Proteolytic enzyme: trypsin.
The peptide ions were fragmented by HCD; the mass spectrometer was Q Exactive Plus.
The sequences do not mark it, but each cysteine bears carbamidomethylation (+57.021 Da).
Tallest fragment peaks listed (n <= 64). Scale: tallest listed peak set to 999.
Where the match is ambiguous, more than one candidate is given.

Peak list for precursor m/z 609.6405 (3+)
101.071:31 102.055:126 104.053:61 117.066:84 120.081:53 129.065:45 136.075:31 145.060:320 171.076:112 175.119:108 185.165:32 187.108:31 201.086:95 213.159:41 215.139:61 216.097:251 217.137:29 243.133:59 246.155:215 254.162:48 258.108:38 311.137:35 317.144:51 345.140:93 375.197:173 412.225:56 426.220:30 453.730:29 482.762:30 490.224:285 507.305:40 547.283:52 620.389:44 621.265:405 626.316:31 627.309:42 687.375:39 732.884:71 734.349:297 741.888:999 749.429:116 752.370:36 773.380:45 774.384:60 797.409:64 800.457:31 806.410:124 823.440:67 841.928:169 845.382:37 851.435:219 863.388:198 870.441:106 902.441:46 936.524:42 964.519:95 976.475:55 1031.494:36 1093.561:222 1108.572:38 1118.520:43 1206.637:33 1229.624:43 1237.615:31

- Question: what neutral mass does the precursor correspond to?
  1825.900 Da, which is the difference m/z − 1.00728 multiplied by 3.

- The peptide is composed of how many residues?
  Residues: 17.

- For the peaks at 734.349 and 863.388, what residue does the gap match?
  A difference of 129.039 is observed; it matches glutamate (E), residue mass 129.043.

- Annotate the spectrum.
  175.119: y1, 246.155: y2, 375.197: y3, 490.224: y4, 621.265: y5, 311.137: y5(2+), 734.349: y6, 863.388: y7, 976.475: y8, 1229.624: y11, 741.888: y13(2+), 806.410: y14(2+), 841.928: y15(2+), 870.441: y16(2+), 145.060: b2, 216.097: b3, 345.140: b4, 752.370: b8, 851.435: b9, 426.220: b9(2+), 964.519: b10, 482.762: b10(2+), 1093.561: b11, 547.283: b11(2+), 1206.637: b12, 845.382: y7-18, 732.884: y13-18(2+), 797.409: y14-18(2+), 117.066: a2, 317.144: a4, 823.440: a9, 936.524: a10, 101.071: internal-GA-28, 129.065: internal-GA, 185.165: internal-VL-28, 201.086: internal-AE, 213.159: internal-VL, 215.139: internal-LE-28, 243.133: internal-LE, 254.162: internal-PR, 258.108: internal-GAE, 507.305: internal-PRPGV, 620.389: internal-PRPGVL, 102.055: imm(E), 104.053: imm(M)

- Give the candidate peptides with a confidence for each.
    SGAEPRPGVLELMDEAR (99%)

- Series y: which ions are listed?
  y1, y2, y3, y4, y5, y6, y7, y8, y11, y13, y14, y15 and y16.

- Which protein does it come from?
  Haloacid dehalogenase-like hydrolase domain-containing protein (AXG93_3218s1170, A0A176WJB6), residues 201 to 217; it is shared, with other genes numbering 1.

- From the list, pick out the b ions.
  b2, b3, b4, b8, b9, b10, b11 and b12.

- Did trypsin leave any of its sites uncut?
  Count: 0.